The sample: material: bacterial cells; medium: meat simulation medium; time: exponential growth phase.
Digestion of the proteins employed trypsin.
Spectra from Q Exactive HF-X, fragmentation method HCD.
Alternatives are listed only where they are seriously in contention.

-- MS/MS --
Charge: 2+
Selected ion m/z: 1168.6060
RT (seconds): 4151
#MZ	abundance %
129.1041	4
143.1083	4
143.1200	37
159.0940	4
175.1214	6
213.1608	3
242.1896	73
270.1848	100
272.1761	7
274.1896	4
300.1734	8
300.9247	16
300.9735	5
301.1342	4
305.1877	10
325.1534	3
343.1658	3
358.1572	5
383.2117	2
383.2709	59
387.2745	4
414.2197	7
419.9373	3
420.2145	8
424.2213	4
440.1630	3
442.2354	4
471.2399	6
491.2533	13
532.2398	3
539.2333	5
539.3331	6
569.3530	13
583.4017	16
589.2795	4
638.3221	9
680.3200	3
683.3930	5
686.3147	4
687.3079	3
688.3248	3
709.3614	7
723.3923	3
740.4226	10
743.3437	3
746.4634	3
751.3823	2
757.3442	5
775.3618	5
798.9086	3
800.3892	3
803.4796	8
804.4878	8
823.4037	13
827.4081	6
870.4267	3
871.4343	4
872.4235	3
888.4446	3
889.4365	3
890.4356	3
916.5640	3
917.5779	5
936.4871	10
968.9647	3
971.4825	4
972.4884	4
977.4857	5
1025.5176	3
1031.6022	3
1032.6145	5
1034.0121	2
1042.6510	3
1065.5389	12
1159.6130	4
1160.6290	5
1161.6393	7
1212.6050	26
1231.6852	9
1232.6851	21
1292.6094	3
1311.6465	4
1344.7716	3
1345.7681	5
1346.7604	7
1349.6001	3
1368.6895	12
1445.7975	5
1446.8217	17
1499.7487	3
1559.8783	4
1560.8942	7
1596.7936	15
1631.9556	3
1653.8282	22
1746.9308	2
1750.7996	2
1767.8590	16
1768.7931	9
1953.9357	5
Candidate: (cam)-LVIWNGPMGVFELNAFADGTK - 70%
Fragment annotation:
b2	270.18
a2	242.19
b3	383.27
a1	143.12
y11	1212.61
y16	1653.83
y17	1767.86
y15	1596.79
b4	569.35
y8	823.40
y5	491.25
y13	1368.69
y10	1065.54
y9	936.49
y3	305.19
b6	740.42
y6	638.32
internal IW	300.17
y4	420.21
internal IWN	414.22
y7	709.36
y16++	827.41
internal IWNG	471.24
b5	683.39
y18	1953.94
internal WNG	358.16
y18++	977.49
W immonium	159.09
y1-H2O	129.10
parent-H2O++	1159.61
internal WN	301.13
y18-NH3++	968.96
y15++	798.91
y14	1499.75
b6-NH3	723.39
internal VI	213.16
y19++	1034.01